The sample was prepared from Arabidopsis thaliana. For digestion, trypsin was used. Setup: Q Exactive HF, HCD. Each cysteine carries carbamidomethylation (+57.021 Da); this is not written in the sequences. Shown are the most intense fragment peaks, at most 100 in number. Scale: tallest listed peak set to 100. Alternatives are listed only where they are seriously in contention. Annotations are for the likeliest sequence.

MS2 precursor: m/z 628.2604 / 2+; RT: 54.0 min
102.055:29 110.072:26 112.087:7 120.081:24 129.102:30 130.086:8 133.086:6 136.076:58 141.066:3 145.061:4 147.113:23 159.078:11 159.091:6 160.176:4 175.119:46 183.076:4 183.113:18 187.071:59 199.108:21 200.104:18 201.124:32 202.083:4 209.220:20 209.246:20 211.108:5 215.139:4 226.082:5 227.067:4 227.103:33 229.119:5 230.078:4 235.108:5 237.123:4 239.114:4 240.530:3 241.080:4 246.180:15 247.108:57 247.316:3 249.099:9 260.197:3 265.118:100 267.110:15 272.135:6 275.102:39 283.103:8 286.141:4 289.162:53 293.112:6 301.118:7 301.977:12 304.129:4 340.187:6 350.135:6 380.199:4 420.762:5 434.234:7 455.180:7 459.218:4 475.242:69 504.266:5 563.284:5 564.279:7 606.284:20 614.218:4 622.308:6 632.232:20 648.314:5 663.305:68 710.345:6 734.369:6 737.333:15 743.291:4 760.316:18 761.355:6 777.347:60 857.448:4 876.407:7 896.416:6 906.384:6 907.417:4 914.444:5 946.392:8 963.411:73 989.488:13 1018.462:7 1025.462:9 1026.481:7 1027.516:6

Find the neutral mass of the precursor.
Neutral mass: 1254.506 Da; formula: (m/z − 1.00728) × 2.

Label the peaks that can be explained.
175.119	y_1+
289.162	y_2+
475.242	y_3+
606.284	y_4+
663.305	y_5+
777.347	y_6+
906.384	y_7+
963.411	y_8+
293.112	b_2+
350.135	b_3+
272.135	y_2-NH3+
760.316	y_6-NH3+
946.392	y_8-NH3+
275.102	b_2-H2O+
632.232	b_6-H2O+
102.055	a_1+
265.118	a_2+
159.078	internal-GE-CO
187.071	internal-GE
112.087	R-NH3 immonium
136.076	Y immonium
159.091	W immonium

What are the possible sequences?
  EYGENGMWNR [very strong]

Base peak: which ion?
m/z 265.118 represents a_2+, namely the first 2 residues (EY), charge 1+, minus CO.

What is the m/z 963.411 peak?
The peak at m/z 963.411 comes from y_8+, that is, the last 8 residues (GENGMWNR), charge 1+.